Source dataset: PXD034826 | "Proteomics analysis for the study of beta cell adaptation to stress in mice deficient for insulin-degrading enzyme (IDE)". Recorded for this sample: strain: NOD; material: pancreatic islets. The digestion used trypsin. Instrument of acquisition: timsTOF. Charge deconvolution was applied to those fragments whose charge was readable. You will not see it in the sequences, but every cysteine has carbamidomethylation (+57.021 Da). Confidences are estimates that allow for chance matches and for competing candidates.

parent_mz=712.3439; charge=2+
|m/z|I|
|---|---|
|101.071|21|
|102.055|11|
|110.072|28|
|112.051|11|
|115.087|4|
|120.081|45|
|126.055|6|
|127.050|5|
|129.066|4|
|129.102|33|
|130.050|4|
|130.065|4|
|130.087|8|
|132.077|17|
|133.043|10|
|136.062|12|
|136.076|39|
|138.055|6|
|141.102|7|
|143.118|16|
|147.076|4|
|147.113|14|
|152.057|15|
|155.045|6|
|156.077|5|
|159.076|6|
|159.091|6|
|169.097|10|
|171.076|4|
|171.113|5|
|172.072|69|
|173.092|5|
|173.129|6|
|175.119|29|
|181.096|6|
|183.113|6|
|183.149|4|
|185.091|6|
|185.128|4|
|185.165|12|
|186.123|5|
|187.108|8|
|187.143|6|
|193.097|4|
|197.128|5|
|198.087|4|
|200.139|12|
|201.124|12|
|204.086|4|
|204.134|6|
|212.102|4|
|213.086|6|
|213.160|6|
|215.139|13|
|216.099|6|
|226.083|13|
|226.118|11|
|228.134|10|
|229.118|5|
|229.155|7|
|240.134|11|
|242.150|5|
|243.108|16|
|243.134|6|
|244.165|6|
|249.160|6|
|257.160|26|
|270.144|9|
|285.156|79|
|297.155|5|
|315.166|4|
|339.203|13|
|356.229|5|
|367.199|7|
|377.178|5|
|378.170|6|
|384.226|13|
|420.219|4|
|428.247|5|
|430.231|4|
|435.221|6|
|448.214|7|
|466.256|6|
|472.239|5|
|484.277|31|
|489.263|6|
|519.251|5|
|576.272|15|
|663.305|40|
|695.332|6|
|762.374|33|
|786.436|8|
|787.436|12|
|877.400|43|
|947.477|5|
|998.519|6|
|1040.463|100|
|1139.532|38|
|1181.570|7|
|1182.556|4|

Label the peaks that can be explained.
175.119 -> y1, 377.178 -> y3, 448.214 -> y4, 519.251 -> y5, 576.272 -> y6, 663.305 -> y7, 762.374 -> y8, 877.400 -> y9, 1040.463 -> y10, 1139.532 -> y11, 172.072 -> b2, 285.156 -> b3, 384.226 -> b4, 155.045 -> b2-NH3, 367.199 -> b4-NH3, 257.160 -> a3, 356.229 -> a4, 101.071 -> int GA-CO, 129.066 -> int GA, 159.076 -> int AS, 169.097 -> int VS-H2O, 185.165 -> int IV-CO, 187.108 -> int VS, 198.087 -> int SGA-H2O, 200.139 -> int NI-CO, 213.160 -> int IV, 216.099 -> int SGA, 228.134 -> int NI, 315.166 -> int VSGA, 136.076 -> Y immonium

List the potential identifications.
GNIVYDVSGAASDR - 99%

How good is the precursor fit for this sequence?
That is an error of -0.5 ppm, since the calculated m/z is 712.3442.

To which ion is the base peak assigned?
Assignment for m/z 1040.463: y10, i.e. the last 10 residues (YDVSGAASDR), charge 1+.